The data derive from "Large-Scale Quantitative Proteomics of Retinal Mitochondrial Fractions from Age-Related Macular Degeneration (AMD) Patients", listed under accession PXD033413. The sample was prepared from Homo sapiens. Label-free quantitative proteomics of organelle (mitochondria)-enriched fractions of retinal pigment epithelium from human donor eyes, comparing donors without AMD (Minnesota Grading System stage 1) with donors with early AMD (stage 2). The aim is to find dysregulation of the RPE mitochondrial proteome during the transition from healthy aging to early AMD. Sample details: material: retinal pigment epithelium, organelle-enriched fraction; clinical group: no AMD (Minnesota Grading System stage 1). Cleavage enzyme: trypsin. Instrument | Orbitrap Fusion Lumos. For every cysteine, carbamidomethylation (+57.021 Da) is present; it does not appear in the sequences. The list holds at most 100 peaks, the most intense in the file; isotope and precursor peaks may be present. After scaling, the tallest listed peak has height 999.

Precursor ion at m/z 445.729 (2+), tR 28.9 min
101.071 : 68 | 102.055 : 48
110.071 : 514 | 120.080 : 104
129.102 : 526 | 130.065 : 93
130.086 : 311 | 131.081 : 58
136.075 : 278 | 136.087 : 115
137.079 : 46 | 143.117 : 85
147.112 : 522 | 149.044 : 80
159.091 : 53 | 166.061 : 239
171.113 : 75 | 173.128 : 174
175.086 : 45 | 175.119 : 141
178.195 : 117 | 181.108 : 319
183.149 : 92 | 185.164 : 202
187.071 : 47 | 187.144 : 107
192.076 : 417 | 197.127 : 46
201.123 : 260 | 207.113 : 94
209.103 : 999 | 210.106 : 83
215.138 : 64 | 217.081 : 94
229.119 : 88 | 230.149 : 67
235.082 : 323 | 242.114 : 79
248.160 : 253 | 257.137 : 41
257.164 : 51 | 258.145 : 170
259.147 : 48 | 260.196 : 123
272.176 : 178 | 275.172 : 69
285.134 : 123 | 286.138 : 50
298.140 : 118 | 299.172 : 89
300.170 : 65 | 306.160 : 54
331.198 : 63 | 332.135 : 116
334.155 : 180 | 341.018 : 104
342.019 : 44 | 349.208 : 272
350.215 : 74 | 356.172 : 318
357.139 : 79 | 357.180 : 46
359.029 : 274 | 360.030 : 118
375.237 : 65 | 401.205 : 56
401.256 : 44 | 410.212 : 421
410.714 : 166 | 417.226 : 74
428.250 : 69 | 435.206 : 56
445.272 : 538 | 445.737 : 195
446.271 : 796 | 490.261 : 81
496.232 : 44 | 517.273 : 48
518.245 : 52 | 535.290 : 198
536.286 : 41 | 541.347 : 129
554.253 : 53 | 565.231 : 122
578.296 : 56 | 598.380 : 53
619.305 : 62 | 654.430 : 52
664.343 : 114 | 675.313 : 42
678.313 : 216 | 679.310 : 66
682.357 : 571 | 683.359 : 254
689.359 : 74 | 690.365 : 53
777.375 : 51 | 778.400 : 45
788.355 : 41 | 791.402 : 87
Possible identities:
- AHFWTTK | 0.99
Modifications: none
Formula: C43H59N11O10
Theoretical neutral mass: 889.4446 Da
Intensity explained: 44%
Backbone bonds with an ion: 6 of 6
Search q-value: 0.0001
Measured neutral mass: 889.443 Da
Specificity: one end was not made by the enzyme
Explained peaks:
y(1) 147.11
y(2) 248.16
y(3) 349.21
y(4) 535.29
y(5) 682.36
y(6)^2 410.21
b(2) 209.10
b(3) 356.17
y(1)-H2O 129.10
y(1)-NH3 130.09
y(2)-H2O 230.15
y(3)-H2O 331.20
y(4)-H2O 517.27
y(5)-H2O 664.34
y(6)-H2O^2 401.21
a(2) 181.11
internal-HF 285.13
internal-FW-CO 306.16
internal-FW 334.16
internal-FWT 435.21
imm. H 110.07
imm. F 120.08
imm. W 159.09
b(2) M+1 210.11
internal-HF M+1 286.14
y(3) M+1 350.22
y(6)^2 M+1 410.71
y(5) M+1 683.36